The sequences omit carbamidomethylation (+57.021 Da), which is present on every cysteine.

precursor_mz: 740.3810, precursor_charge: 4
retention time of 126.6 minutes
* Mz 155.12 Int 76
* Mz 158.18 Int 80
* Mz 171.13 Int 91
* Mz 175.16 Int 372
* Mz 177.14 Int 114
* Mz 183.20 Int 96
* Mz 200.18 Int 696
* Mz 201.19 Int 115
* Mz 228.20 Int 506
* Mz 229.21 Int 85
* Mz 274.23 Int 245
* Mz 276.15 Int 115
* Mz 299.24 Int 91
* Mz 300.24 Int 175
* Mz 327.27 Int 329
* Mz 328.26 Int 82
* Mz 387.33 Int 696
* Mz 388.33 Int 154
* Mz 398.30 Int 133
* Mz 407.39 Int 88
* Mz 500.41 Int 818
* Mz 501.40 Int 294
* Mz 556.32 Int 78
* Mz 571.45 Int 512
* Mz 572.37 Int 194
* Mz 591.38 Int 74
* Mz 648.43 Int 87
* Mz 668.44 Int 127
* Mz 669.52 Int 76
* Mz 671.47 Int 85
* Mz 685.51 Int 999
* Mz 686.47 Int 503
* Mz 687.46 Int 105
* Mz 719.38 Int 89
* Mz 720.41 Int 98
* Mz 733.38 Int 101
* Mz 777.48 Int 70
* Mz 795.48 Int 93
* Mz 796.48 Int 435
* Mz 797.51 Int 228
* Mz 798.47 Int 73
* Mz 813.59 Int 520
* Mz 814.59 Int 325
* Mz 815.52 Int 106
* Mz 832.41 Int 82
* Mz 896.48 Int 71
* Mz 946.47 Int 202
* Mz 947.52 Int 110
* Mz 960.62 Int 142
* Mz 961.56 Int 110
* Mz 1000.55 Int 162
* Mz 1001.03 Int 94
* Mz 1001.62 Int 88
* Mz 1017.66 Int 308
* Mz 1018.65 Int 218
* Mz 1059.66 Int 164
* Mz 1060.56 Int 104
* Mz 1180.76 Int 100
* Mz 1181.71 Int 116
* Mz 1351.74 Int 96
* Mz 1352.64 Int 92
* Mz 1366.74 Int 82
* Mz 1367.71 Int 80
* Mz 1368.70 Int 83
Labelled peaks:
m/z 175.16: y1 +R
m/z 274.23: y2 +V
m/z 387.33: y3 +L
m/z 500.41: y4 +I
m/z 571.45: y5 +A
m/z 685.51: y6 +N
m/z 813.59: y7 +Q
m/z 960.62: y8 +F
m/z 1017.66: y9 +G
m/z 1180.76: y10 +Y
m/z 1366.74: y12 +GE
m/z 228.20: b2 +NL
m/z 327.27: b3 +V
m/z 556.32: b5 +KT
m/z 671.47: b6 +N(deam)
m/z 946.47: b8 +CD
m/z 1059.66: b9 +L
m/z 1351.74: b11 +YE
m/z 158.18: y1-NH3
m/z 668.44: y6-NH3
m/z 200.18: a2
m/z 299.24: a3
m/z 407.39: y7++ or b7-H2O++
m/z 795.48: y14-H2O++ or y7-H2O
m/z 388.33: y3 13C
m/z 501.40: y4 13C
m/z 572.37: y5 13C
m/z 686.47: y6 13C
m/z 814.59: y7 13C
m/z 947.52: b8 13C
m/z 961.56: y8 13C
m/z 1018.65: y9 13C
m/z 1060.56: b9 13C
m/z 1352.64: b11 13C
m/z 1367.71: y12 13C
Likeliest peptide: NLVKTN(deam)CDLYEKLGEYGFQNAILVR
Est. probability: 85%
Mods: deamidation on N6
Calculated monoisotopic mass: 2957.4957 Da
Error: -0.3 ppm
Share of listed intensity explained: 74%
Bond coverage: 18 of 24
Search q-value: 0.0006
Precursor neutral mass: 2957.495 Da
Residues whose order the peaks leave open: N1-L2, K4-T5, C7-D8, Y10-E11, K12-L13, G14-E15

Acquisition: Species sampled: Mus musculus. Protein digestion was performed with trypsin. MS2 resolution: low (0.5 m/z tolerance).